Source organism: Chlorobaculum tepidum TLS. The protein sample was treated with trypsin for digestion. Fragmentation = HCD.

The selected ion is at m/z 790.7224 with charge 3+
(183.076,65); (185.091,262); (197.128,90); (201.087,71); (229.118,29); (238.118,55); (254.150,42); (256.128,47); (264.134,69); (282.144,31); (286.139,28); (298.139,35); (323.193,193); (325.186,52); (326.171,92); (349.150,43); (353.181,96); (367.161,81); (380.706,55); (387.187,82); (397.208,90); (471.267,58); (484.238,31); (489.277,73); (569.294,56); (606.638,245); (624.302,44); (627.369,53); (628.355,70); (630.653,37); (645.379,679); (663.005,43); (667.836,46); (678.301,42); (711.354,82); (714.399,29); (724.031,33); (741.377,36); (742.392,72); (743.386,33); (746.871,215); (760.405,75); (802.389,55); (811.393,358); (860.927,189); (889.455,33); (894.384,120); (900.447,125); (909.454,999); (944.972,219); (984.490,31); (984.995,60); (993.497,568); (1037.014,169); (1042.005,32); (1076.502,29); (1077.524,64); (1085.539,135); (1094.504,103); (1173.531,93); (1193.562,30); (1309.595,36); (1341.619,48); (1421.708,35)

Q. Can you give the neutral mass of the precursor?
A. 2369.145 Da, obtained as 3 × (m/z − 1.00728).

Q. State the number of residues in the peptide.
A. The peptide is 24 residues long.

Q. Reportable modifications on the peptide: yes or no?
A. Yes: deamidation on N18.

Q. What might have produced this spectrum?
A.
1. EAPSPAPVEASSAVSTEN[+0.9840]GSGIRR, probability 99%

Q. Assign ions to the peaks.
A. 909.454 = y_18++; 645.379 = y_6; 993.497 = y_20++; 811.393 = y_16++; 185.091 = PS internal; 944.972 = y_19++; 746.871 = y_15++; 323.193 = y_6++; 860.927 = y_17++; 1037.014 = y_21++; 1085.539 = y_22++; 900.447 = y_18-H2O++; 353.181 = APSP internal; 326.171 = PVE internal; 197.128 = PV internal; 397.208 = APVE internal; 387.187 = VEAS internal; 711.354 = y_14++; 367.161 = b_4-H2O; 760.405 = y_7; 742.392 = y_7-H2O; 201.087 = b_2; 628.355 = y_6-NH3; 264.134 = PSP-H2O internal; 183.076 = b_2-H2O; 1077.524 = y_10; 984.995 = y_20-H2O++ M+1; 238.118 = APS-H2O internal; 802.389 = y_16-H2O++; 380.706 = y_7++; 627.369 = y_6-H2O; 256.128 = APS internal; 667.836 = y_13++; 298.139 = b_3; 1421.708 = y_14; 889.455 = y_8; 724.031 = y_22+++; 743.386 = y_7-NH3; 282.144 = PSP internal; 984.490 = y_20-H2O++; 484.238 = PVEAS internal; 229.118 = VE internal